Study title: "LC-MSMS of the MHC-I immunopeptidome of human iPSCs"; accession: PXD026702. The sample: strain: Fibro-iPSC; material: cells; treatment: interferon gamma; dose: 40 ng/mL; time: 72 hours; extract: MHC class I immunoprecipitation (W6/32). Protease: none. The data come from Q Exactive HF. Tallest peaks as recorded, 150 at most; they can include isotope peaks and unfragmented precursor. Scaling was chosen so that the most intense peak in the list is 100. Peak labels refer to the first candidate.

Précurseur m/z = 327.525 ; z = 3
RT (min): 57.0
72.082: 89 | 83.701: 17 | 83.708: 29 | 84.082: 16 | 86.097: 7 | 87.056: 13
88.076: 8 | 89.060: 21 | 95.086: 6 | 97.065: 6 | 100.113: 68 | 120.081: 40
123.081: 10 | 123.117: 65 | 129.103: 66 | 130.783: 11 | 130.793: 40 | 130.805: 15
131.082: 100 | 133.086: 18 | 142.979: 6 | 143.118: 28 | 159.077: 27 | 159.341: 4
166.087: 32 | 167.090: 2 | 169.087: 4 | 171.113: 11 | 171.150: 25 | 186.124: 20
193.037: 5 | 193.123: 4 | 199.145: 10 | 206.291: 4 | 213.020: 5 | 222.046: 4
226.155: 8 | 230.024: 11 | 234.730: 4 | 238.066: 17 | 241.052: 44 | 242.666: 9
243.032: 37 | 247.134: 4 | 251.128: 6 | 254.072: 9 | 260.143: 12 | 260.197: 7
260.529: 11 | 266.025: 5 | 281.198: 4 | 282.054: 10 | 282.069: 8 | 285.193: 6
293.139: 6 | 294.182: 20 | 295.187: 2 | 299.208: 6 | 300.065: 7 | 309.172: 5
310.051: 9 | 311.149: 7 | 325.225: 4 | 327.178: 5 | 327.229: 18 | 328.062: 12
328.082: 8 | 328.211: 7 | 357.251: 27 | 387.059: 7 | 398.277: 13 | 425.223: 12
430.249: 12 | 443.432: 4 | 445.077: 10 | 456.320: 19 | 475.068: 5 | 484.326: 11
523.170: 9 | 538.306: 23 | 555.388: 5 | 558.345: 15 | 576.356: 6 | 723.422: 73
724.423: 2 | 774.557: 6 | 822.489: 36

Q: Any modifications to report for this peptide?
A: No.

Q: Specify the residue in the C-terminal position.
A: Phenylalanine [F].

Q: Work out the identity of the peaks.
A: 166.087 -> y1 +F | 294.182 -> y2 +K | 425.223 -> y3 +M | 538.306 -> y4 +I | 723.422 -> y6 +GK | 822.489 -> y7 +V | 159.077 -> b2 +SA | 131.082 -> a2 | 285.193 -> int. VGK | 299.208 -> int. GKI | 398.277 -> int. VGKI | 430.249 -> int. GKIM | 72.082 -> immonium V | 84.082 -> immonium K-NH3 | 86.097 -> immonium L/I | 120.081 -> immonium F | 167.090 -> y1 13C | 295.187 -> y2 13C | 724.423 -> y6 13C

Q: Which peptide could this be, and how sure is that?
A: SAVGKIMKF
ID confidence: 99%

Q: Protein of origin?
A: Importin-5 (IPO5, O00410), residues 974 to 982.

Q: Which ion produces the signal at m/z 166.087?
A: The m/z 166.087 peak is y1, meaning the last residue (F), charge 1+.

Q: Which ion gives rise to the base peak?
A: You are looking at a2 at m/z 131.082, which corresponds to the first 2 residues (SA), charge 1+, minus CO.